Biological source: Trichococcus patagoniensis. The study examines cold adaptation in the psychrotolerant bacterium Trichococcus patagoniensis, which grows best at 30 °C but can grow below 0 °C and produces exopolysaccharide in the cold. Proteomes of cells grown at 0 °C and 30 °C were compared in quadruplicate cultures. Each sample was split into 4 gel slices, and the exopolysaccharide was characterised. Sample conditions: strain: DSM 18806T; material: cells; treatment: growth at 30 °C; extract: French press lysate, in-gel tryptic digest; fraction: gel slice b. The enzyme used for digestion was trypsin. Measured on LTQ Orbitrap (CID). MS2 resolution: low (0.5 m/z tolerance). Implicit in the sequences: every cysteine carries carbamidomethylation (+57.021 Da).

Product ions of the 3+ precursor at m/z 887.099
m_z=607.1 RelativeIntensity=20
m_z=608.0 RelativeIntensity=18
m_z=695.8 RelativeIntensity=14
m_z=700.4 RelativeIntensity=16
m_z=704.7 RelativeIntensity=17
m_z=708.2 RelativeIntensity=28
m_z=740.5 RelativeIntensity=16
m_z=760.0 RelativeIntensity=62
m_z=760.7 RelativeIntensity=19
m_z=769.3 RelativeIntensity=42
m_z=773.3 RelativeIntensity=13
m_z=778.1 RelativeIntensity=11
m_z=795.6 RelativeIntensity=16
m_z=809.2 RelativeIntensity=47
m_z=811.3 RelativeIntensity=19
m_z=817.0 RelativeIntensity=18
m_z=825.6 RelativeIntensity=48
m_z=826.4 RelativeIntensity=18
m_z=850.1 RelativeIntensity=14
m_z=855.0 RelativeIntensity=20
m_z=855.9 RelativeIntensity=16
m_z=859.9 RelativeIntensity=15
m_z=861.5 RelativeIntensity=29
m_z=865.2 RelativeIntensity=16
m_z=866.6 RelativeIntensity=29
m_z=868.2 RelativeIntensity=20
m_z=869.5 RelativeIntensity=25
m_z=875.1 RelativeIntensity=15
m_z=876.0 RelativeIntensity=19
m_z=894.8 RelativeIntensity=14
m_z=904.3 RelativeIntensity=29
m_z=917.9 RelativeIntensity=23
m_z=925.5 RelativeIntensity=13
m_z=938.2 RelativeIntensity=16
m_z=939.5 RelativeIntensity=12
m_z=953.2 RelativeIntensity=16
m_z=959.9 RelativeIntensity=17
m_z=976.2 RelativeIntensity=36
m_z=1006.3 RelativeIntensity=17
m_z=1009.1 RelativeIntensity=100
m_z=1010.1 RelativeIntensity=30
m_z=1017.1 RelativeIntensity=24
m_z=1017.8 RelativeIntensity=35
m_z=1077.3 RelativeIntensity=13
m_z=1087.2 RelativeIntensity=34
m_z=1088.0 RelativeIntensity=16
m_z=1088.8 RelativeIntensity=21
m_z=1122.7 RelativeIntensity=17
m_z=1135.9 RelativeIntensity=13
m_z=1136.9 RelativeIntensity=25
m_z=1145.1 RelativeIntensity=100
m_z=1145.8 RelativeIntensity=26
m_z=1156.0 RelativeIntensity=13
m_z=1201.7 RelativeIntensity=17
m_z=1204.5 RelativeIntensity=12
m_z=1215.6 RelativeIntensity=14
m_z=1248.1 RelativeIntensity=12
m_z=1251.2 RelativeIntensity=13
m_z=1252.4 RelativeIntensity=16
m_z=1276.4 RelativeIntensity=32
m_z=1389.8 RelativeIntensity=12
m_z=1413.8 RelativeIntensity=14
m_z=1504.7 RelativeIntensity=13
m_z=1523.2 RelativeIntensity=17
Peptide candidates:
#1 EAGIDYDM[Oxidation]NRINEIAETTPYLSK, almost certain, 99%
Modified residues: oxidation on M8; Chemical formula: C114H179N29O42S; Monoisotopic mass: 2658.2483 Da; Intensity explained: 44%; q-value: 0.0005; Source protein: Dihydroxy-acid dehydratase (ilvD, A0A2T5IPE6); Residues: 283-305; Protein's organism: Trichococcus patagoniensis
Peaks accounted for: 607.1 [y5] | 704.7 [b12(2+)] | 708.2 [y6] | 769.3 [b13(2+)] | 809.2 [y7] | 825.6 [b14(2+)] | 861.5 [b15(2+)] | 875.1 [y15(2+)] | 938.2 [y8] | 976.2 [b17(2+)] | 1009.1 [y9] | 1010.1 [y9 isotope] | 1017.8 [b18-H2O(2+)] | 1087.2 [y18(2+)] | 1145.1 [y19(2+)] | 1201.7 [y20(2+)] | 1204.5 [b21-H2O(2+)] | 1276.4 [b11-H2O]